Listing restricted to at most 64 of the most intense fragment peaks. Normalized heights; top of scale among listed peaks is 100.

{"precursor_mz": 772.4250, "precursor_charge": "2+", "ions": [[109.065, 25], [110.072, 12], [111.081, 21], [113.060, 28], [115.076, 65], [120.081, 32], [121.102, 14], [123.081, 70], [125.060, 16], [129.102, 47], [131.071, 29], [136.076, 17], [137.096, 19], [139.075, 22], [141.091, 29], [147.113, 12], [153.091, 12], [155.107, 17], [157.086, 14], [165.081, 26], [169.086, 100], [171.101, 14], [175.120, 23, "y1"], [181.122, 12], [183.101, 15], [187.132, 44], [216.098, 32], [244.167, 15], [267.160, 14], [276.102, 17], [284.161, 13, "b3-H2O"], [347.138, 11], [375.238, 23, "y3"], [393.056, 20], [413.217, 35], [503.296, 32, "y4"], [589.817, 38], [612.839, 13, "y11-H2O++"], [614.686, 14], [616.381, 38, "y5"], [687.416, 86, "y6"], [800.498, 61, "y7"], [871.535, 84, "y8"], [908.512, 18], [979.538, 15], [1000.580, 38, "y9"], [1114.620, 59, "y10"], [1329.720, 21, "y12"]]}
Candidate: LTSQNEALALQSIR, near certain, 99%
Modified residues: none | Molecular formula: C65H114N20O23 | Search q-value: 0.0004 | Neutral mass: 1542.835 Da | Residues whose order the peaks leave open: L1-T2, S3-Q4, S12-I13

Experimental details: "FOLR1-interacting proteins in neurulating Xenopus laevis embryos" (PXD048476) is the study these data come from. Taxonomy: Xenopus laevis. Digest: trypsin. The spectra were recorded on Q Exactive.